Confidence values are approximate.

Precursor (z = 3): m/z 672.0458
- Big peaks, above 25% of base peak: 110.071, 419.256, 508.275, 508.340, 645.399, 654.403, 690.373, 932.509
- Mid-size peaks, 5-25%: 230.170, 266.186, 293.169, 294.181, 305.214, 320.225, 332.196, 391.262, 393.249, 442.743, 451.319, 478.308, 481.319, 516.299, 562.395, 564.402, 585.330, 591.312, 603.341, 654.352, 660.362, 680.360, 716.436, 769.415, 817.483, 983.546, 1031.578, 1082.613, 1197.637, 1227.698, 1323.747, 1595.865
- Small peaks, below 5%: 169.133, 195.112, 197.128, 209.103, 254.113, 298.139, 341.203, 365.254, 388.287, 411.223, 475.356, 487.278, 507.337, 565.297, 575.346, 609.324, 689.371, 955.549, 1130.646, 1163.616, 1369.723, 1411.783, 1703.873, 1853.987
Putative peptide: [+304.2071]-NPSSPPVVDTAHGK[+304.2071]
Confidence: high, 99%
Precursor mass error: +0.8 ppm
Explained intensity: 73%
Cleavages seen: 12 of 13
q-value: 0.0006
Source protein: Carboxylesterase 1F (Ces1f, Q91WU0)
Taxon: Mus musculus
Measured neutral mass: 2013.116 Da
Peptide ends: one end was not made by the enzyme
Order not fixed by the main ion series: P2-S3
Fragment annotation:
y1 451.32
y2 508.34
y3 645.40
y4 716.44
y5 817.48
y6 932.51
y7 1031.58
y8 1130.65
y9 1227.70
y11 1411.78
y13 1595.87
b1 419.26
b3 603.34
b4 690.37
b7 983.55
b8 1082.61
b9 1197.64
b11 1369.72
b3-18 585.33
b5-18 769.42
a1 391.26
a3 575.35
a7 955.55
internal PV-28 169.13
internal PP 195.11
internal PV 197.13
internal AH 209.10
internal PPV 294.18
internal PPVV 393.25
internal PVVD 411.22
internal PPVVD 508.28
internal PSSPPV 565.30
internal PPVVDT 609.32
imm(H) 110.07
tag ion 305.21

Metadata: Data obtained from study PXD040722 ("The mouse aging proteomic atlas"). The sample under study is from Mus musculus. Sample conditions: strain: C57BL/6J; genotype: wild type; mixed in run: ages 6, 15, 24 and 30 months. Cleavage enzyme: trypsin. The data come from Orbitrap Fusion Lumos.